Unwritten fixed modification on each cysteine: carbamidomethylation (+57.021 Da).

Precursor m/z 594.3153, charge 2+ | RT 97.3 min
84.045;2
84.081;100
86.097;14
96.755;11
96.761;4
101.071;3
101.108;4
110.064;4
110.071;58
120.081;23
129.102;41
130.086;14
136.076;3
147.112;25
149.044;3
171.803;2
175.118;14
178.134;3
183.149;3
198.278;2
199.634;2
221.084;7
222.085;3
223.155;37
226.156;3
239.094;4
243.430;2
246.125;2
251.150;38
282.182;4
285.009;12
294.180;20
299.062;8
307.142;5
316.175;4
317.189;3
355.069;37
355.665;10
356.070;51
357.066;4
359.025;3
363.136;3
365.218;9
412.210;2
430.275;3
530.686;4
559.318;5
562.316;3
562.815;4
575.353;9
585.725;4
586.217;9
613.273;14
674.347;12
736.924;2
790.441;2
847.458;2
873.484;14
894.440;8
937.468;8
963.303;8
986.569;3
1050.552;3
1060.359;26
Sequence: HLM[Oxidation]SQPLAFK - firm
PTMs: oxidation on M3
Calculated mass: 1186.6169 Da
Share of listed intensity explained: 64%
Cleavages seen: 8 of 9
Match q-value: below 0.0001
Observed mass: 1186.616 Da
Stretches of unproven order: S4-Q5
Peak annotations:
84.045  Q-NH3 immonium
84.081  K-NH3 immonium
86.097  L/I immonium
101.071  Q immonium
101.108  K immonium
110.071  H immonium
120.081  F immonium
129.102  y1-H2O
130.086  y1-NH3
147.112  y1
223.155  a2
251.150  b2
282.182  int. PLA
294.180  y2
307.142  b5(2+)
355.665  b6(2+)
365.218  y3
412.210  b7(2+)
562.316  prec-CH4SO(2+)
562.815  prec-CH4SO(2+)+i
575.353  y5
613.273  b5
790.441  y7
873.484  y8-CH4SO
894.440  b8
937.468  y8
986.569  y9-CH4SO
1050.552  y9

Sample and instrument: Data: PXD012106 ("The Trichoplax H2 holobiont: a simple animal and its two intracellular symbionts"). Origin (species): Trichoplax sp. H2. Peptides were generated by digestion with trypsin. MS instrument: Q Exactive | fragmentation: HCD.